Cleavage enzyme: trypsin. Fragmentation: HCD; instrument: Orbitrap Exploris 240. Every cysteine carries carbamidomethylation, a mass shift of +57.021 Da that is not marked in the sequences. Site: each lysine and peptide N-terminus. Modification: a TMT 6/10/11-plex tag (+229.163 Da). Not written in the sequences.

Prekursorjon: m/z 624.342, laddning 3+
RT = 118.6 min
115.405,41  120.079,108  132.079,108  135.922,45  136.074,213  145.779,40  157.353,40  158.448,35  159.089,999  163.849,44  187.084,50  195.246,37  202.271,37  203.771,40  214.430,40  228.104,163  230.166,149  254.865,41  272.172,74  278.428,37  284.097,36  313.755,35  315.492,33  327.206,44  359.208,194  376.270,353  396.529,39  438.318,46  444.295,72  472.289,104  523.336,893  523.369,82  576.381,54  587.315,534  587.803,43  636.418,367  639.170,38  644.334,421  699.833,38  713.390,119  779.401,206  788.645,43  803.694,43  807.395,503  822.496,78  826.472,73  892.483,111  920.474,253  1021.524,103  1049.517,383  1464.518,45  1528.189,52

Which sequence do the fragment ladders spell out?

A neutral mass of 1870.004 Da follows from the precursor at m/z 624.342 with charge 3+.

y series, reading in from the C-terminus, initial value water plus a proton (19.018):
y1 376.270: +357.252 = K(+229.16)
y2 523.336: +147.066 = F
y3 636.418: +113.082 = L/I
y4 822.496: +186.078 = W
From the final y ion to the whole peptide (MH+): 1048.52 = an open gap

The b ions, taken from the N-terminus, build up from a proton (1.007):
b1 359.208: +358.201 = E with the terminal +229.16
b2 472.289: +113.081 = L/I
b3 587.315: +115.026 = a mass that would fit D
b4 644.334: +57.019 = G
b5 807.395: +163.061 = Y
b6 920.474: +113.079 = L/I
b7 1049.517: +129.043 = E

What the steps support is EL[gap 115.026]GYLEWLFK; they leave the rest open. Read L as L or I.

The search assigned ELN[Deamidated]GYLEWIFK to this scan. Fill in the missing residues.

115.026 Da is N[Deamidated], whose residues add up to 115.027.
Its calculated mass is 1870.028 Da, and the precursor gives 1870.004.

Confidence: near certain
Annotation: y1 at 376.27; y2 at 523.34; y3 at 636.42; y4 at 822.50; b1 at 359.21; b2 at 472.29; b3 at 587.32; b4 at 644.33; b5 at 807.40; b6 at 920.47; b7 at 1049.52; a2 at 444.30; a5 at 779.40; a6 at 892.48; a7 at 1021.52; immonium F at 120.08; immonium Y at 136.07; immonium W at 159.09; cleaved tag at 230.17